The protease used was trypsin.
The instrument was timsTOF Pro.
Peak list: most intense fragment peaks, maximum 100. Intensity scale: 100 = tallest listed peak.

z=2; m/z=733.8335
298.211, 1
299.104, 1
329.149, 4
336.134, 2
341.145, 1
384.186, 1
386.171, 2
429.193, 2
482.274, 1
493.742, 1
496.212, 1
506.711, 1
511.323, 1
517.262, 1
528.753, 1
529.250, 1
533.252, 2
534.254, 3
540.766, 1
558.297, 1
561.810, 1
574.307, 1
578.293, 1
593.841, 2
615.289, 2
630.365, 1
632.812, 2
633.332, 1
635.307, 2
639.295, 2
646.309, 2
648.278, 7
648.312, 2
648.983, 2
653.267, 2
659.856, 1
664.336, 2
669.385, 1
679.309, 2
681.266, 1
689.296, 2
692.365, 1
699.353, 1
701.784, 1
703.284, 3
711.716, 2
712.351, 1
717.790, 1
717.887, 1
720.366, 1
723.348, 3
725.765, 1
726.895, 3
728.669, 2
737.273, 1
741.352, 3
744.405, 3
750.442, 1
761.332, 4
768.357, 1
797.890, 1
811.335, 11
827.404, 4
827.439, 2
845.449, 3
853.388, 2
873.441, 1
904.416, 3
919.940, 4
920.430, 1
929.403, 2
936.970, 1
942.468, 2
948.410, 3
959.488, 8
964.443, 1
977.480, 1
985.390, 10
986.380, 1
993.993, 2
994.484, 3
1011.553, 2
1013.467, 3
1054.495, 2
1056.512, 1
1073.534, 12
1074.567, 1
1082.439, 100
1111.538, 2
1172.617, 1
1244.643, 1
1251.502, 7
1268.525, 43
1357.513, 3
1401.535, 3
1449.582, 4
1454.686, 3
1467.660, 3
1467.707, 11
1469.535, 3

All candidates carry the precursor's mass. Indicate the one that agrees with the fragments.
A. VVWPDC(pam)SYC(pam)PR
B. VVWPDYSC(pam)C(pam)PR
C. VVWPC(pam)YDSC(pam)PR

The answer is VVWPC(pam)YDSC(pam)PR, option C. Matched fragment ions of the b and y series: 4 for A, 4 for B and 7 for C.

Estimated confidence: 99%
Peak annotations: y3-NH3 at 429.193 | b4 at 482.274 | y4 at 533.252 | y5 at 648.278 | y6 at 811.335 | y7 at 985.390 | y8 at 1082.439 | y9-NH3 at 1251.502 | y9 at 1268.525